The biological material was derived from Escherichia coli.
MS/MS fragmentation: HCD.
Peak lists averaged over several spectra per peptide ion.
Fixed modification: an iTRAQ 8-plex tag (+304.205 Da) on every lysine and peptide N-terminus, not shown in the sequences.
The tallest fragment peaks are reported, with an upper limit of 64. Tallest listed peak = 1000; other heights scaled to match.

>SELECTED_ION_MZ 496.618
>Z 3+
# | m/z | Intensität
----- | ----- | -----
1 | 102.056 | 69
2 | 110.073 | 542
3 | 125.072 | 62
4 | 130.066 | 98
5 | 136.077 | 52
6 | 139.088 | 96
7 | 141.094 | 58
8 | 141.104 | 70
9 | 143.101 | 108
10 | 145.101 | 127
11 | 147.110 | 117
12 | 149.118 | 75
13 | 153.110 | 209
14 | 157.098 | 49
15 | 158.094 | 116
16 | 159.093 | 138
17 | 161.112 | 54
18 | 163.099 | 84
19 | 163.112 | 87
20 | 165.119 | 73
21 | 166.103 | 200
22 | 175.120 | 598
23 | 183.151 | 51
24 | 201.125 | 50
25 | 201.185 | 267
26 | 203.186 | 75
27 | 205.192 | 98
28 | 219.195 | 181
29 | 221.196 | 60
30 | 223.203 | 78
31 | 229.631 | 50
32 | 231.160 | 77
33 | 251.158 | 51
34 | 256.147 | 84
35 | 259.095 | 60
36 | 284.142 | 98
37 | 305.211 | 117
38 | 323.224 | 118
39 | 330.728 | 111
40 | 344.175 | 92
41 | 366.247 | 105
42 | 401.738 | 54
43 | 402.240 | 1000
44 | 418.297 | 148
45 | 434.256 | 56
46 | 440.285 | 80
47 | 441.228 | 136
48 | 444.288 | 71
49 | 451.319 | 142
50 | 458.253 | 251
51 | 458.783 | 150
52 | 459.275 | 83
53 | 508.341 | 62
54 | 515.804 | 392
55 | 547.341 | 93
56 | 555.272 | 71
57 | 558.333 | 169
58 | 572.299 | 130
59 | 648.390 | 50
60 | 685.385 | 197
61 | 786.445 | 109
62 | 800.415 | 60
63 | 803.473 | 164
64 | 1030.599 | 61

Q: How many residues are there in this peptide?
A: Residue count: 10.

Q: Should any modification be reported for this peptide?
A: Negative.

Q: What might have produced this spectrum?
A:
1. RGGLDINPWR (prob. 0.99)

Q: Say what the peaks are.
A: y1-NH3 at 158.094; imm. W at 159.093; y1 at 175.120; y3^2 at 229.631; b1^2 at 231.160; b2-NH3^2 at 251.158; int. PW-CO at 256.147; int. PW at 284.142; whole tag at 305.211; y2-NH3 at 344.175; b5^2 at 402.240; y3-NH3 at 441.228; y3 at 458.253; b6^2 at 458.783; b7^2 at 515.804; y4-NH3 at 555.272; b3-NH3 at 558.333; y4 at 572.299; y5 at 685.385; b5-NH3 at 786.445; y6 at 800.415; b5 at 803.473; b7 at 1030.599